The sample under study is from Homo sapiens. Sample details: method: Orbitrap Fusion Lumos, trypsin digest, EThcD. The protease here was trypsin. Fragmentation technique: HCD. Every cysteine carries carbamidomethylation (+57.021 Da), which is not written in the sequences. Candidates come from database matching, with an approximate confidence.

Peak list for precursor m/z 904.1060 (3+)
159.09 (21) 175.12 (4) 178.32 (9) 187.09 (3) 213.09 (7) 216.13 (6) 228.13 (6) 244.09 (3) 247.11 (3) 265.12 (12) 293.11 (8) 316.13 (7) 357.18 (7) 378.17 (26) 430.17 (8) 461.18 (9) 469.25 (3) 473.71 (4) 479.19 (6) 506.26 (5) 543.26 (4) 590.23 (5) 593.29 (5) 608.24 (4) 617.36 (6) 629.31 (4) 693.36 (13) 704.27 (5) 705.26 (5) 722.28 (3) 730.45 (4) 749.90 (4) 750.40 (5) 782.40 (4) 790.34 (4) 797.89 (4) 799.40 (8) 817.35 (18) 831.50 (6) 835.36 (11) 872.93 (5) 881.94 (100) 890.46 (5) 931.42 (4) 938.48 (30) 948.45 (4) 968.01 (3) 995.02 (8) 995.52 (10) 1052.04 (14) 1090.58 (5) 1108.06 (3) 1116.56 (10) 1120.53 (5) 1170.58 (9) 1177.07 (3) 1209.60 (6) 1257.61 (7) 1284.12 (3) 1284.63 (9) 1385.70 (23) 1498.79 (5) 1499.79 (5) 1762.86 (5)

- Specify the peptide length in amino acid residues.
  23 residues in total.

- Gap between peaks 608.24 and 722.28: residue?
  The interval measures 114.04 and matches asparagine (N), residue mass 114.04.

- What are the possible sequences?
  EYWENLLPASGRPFCPSLSKPDF (prob. 99%)

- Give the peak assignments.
  Imm-W (159.09); internal PD (213.09); internal SK (216.13); internal NL (228.13); internal EN (244.09); a2 (265.12); b2 (293.11); internal WE (316.13); internal ENL (357.18); y3 (378.17); internal WEN (430.17); b3-H2O (461.18); internal PASGR (469.25); b3 (479.19); y4 (506.26); internal WENL (543.26); b4-H2O (590.23); y5 (593.29); b4 (608.24); b5-H2O (704.27); b5-NH3 (705.26); b5 (722.28); y14++ (797.89); b6-H2O (817.35); b6 (835.36); y16-H2O++ (872.93); y16++ (881.94); y8 (890.46); b7-NH3 (931.42); y17++ (938.48); b7 (948.45); y18++ (995.02); y18++ M+1 (995.52); y19++ (1052.04); y20-NH3++ (1108.06); y20++ (1116.56); y21++ (1209.60); y16 (1762.86)

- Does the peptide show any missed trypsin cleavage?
  No, none.

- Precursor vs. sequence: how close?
  The calculated m/z is 904.1039, so the error is +2.4 ppm.